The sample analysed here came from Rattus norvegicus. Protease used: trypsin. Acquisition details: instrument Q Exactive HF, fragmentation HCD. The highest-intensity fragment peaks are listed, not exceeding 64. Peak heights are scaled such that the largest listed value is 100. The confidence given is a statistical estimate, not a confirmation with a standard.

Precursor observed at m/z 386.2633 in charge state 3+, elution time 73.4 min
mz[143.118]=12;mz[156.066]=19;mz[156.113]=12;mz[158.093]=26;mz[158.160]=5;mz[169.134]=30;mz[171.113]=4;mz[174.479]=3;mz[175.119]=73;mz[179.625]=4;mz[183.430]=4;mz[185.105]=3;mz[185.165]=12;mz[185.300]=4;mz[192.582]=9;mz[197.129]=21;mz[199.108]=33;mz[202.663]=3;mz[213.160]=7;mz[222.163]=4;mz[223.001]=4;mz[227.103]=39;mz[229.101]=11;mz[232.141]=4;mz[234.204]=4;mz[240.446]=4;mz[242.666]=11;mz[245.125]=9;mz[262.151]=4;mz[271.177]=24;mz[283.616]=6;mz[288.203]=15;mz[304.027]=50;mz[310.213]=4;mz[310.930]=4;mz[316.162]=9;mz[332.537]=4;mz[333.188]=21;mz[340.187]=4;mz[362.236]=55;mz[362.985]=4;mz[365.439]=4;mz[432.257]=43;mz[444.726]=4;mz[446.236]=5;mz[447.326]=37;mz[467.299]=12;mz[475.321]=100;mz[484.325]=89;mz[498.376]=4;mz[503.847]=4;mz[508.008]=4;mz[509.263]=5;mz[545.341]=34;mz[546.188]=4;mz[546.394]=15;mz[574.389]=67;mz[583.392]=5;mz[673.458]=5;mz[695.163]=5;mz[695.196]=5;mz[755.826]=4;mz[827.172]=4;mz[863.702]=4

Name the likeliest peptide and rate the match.
  (tmtpro)-GLVVPVIR | 99%

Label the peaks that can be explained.
158.093 is y1-NH3 | 169.134 is int VP-CO | 175.119 is y1 | 185.165 is int LV-CO | 197.129 is int VP | 213.160 is int LV | 242.666 is y4(2+) | 271.177 is y2-NH3 | 288.203 is y2 | 310.213 is int PVI | 362.236 is b1 | 447.326 is a2 | 467.299 is y4-NH3 | 475.321 is b2 | 484.325 is y4 | 546.394 is a3 | 574.389 is b3 | 583.392 is y5 | 673.458 is b4